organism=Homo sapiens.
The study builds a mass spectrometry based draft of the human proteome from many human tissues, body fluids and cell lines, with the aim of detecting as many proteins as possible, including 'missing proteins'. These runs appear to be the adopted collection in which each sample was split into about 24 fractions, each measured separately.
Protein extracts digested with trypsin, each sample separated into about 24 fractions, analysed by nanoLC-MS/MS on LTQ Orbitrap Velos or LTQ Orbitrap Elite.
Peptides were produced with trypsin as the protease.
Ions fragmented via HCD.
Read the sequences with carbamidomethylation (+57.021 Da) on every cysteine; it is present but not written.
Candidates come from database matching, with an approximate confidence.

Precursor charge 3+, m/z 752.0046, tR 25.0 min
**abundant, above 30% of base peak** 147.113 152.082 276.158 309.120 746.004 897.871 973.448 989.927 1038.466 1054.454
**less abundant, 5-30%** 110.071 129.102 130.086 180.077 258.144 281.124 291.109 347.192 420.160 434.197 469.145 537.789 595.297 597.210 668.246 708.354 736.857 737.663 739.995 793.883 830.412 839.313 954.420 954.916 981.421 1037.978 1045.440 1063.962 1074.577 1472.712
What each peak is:
- y1, 147.113
- y2, 276.158
- y3, 347.192
- y9, 1074.577
- y9++, 537.789
- y10++, 595.297
- y12++, 708.354
- y13, 1472.712
- y13++, 736.857
- y14++, 793.883
- y17++, 973.448
- y18++, 1037.978
- b1, 180.077
- b2, 309.120
- b3, 469.145
- b4, 597.210
- b5, 668.246
- b7, 839.313
- b7++, 420.160
- b15++, 897.871
- b16++, 954.420
- b17++, 989.927
- b18++, 1054.454
- y1-H2O, 129.102
- y1-NH3, 130.086
- y2-H2O, 258.144
- y7-NH3, 830.412
- b2-H2O, 291.109
- b17-NH3++, 981.421
- b18-H2O++, 1045.440
- a1, 152.082
- a2, 281.124
- parent-H2O+++, 746.004
- imm H, 110.071
- b16++ 13C, 954.916
Candidate: (ac)-HECQANGPEDLNRACIAEK
Reliability: 99%
Formula: C90H144N30O34S2
Mass error: +0.8 ppm
Backbone bonds with an ion: 13 of 18
Protein: Destrin (DSTN, P60981)
Residues: 133-151
Observed mass: 2252.992 Da
Order taken from the database: P8-E9, L11-C15